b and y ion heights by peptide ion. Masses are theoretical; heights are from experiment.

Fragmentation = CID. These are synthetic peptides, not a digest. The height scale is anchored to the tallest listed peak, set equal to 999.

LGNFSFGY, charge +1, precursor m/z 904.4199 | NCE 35
285.1557	172	b3
386.1711	86	y3
432.2242	344	b4
473.2031	327	y4
519.2562	482	b5
620.2715	344	y5
666.3246	999	b6
723.3461	637	b7
734.3144	172	y6
791.3359	69	y7

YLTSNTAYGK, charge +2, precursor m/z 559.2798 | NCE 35
204.1343	40	y2
277.1547	243	b2
367.1976	54	y3
378.2024	67	b3
421.2061	40	y8(2+)
438.2347	27	y4
539.2824	27	y5
653.3253	54	y6
740.3574	149	y7
841.4050	999	y8
914.4254	27	b8
954.4891	27	y9

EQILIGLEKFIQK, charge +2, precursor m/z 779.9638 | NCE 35
258.1085	80	b2
275.1714	30	y2
371.1925	120	b3
388.2554	30	y3
484.2766	110	b4
535.3239	160	y4
538.3292	20	y9(2+)
586.3397	20	b10(2+)
594.8712	50	y10(2+)
597.3607	80	b5
642.8817	20	b11(2+)
651.4132	190	y11(2+)
654.3821	40	b6
663.4188	160	y5
706.9110	40	b12(2+)
715.4425	80	y12(2+)
767.4662	40	b7
792.4614	120	y6
896.5088	70	b8
905.5455	100	y7
962.5670	999	y8
1024.6038	30	b9
1075.6510	420	y9
1171.6721	90	b10
1188.7351	240	y10
1284.7562	160	b11
1301.8191	70	y11
1412.8148	70	b12

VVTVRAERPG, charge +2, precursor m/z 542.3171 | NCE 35
173.0921	110	y2
199.1441	80	b2
300.1918	40	b3
329.1932	170	y3
343.1906	20	y6(2+)
392.7249	70	y7(2+)
443.2487	90	y8(2+)
456.2747	999	b8(2+)
458.2358	60	y4
492.7829	60	y9(2+)
504.8011	120	b9(2+)
529.2729	200	y5
555.3613	60	b5
626.3984	30	b6
685.3740	20	y6
755.4410	230	b7
784.4424	10	y7
885.4901	20	y8
911.5421	20	b8

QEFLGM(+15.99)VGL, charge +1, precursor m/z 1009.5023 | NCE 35
405.1768	85	b3
435.2272	102	y4
492.2487	102	y5
518.2609	34	b4
575.2824	34	b5
605.3327	186	y6
722.3178	339	b6
752.4011	440	y7
821.3862	999	b7
878.4077	356	b8
881.4437	17	y8

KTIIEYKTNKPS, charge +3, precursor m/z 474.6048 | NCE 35
203.1026	110	y2
273.6477	30	y5(2+)
331.1976	20	y3
337.6952	20	y6(2+)
343.2340	10	b3
374.7156	10	b6(2+)
419.2269	999	y7(2+)
438.7631	50	b7(2+)
445.2405	110	y4
456.3181	20	b4
483.7482	20	y8(2+)
489.2870	10	b8(2+)
540.2902	150	y9(2+)
546.2882	210	y5
585.3607	160	b5
596.8323	170	y10(2+)
610.3559	120	b10(2+)
647.3561	589	y11(2+)
674.3832	30	y6
748.4240	40	b6
837.4465	20	y7
876.5189	20	b7
966.4891	20	y8
1079.5731	10	y9
1091.6095	30	b9

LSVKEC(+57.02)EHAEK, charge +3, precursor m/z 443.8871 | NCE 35
147.1128	30	y1
201.1234	80	b2
242.6293	20	y4(2+)
347.1925	60	y3
387.1660	40	y6(2+)
484.2514	50	y4
492.2344	60	b8(2+)
515.7347	240	y8(2+)
527.7529	40	b9(2+)
557.3293	40	b5
565.2690	999	y9(2+)
592.2742	340	b10(2+)
608.7850	769	y10(2+)
613.2940	360	y5
773.3246	20	y6
846.4026	10	b7
902.3672	40	y7
983.4615	10	b8

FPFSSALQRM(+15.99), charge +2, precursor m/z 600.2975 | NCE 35
245.1284	230	b2
322.1544	100	y2
392.1969	190	b3
450.2129	280	y3
478.2369	180	y8(2+)
479.2289	140	b4
517.7745	310	b9(2+)
526.7633	999	y9(2+)
563.2970	330	y4
566.2609	70	b5
634.3341	290	y5
637.2980	70	b6
721.3661	430	y6
750.3821	70	b7
808.3982	639	y7
878.4407	70	b8
955.4666	559	y8
1034.5417	100	b9
1052.5193	40	y9